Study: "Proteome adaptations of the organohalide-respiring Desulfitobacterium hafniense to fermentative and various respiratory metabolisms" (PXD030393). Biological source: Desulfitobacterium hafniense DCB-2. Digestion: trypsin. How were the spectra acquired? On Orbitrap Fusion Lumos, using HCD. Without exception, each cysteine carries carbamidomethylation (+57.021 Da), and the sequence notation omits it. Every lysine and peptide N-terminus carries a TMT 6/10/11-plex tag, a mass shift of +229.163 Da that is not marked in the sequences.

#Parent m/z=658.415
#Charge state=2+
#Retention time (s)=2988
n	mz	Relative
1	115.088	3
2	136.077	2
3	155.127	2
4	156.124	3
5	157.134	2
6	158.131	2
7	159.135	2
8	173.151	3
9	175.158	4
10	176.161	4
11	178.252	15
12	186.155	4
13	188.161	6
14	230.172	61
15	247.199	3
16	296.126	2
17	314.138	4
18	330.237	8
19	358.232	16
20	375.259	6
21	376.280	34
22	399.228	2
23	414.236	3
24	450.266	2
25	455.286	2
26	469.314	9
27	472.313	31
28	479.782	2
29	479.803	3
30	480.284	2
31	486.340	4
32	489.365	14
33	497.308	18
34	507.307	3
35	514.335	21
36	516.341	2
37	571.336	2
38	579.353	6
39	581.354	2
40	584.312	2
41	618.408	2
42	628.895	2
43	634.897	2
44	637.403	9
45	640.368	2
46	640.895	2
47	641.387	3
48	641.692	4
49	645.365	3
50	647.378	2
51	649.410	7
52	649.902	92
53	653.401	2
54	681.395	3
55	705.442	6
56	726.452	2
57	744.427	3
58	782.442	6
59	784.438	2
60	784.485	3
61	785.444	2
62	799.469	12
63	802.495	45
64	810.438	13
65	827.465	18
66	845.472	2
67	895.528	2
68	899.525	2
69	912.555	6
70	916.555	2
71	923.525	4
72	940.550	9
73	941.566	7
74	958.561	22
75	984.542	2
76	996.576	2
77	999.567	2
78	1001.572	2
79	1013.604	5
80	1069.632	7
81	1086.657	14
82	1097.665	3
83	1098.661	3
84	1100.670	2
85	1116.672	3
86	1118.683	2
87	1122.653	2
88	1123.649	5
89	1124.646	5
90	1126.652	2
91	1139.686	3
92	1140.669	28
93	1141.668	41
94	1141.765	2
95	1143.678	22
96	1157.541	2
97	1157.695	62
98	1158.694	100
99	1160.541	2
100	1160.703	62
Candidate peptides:
#1 QRPSEIK (secure, 99%)
Theoretical neutral mass: 1314.8025 Da | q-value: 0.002 | From protein: Keratin, type I cytoskeletal 16 (KRT16, P08779)
Annotated peaks:
230.172  whole tag
296.126  int PSE-H2O
314.138  int PSE
330.237  a1
358.232  b1
376.280  y1
414.236  b5^2+
479.803  y6^2+
486.340  a2
489.365  y2
497.308  b2-NH3
514.335  b2
618.408  y3
649.410  parent-H2O^2+
649.902  parent-NH3^2+
681.395  b4-NH3
705.442  y4
784.485  y5-H2O
799.469  a5
802.495  y5
810.438  b5-NH3
827.465  b5
912.555  a6
923.525  b6-NH3
940.550  b6
941.566  y6-NH3